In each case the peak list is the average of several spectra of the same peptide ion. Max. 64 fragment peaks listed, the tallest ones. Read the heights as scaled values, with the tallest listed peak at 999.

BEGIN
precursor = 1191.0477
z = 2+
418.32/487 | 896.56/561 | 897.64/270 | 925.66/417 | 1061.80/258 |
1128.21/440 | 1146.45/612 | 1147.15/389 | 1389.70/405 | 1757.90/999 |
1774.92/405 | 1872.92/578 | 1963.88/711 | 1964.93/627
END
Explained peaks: 418.32 y4, 896.56 y16++, 1963.88 b16, 1964.93 b16 isotope
Hits: {"HT(+79.97)RDSEAQRLPDSFKDSPSK": "less likely, 20%", "HTRDSEAQRLPDSFKDS(+79.97)PSK": "less likely, 15%", "HTRDSEAQRLPDS(+79.97)FKDSPSK": "less likely, 10%", "HTRDS(+79.97)EAQRLPDSFKDSPSK": "less likely, 5%"}

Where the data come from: This sample is of Plasmodium falciparum origin. Fragment ions were generated by CID. MS2 resolution: low (0.5 m/z tolerance).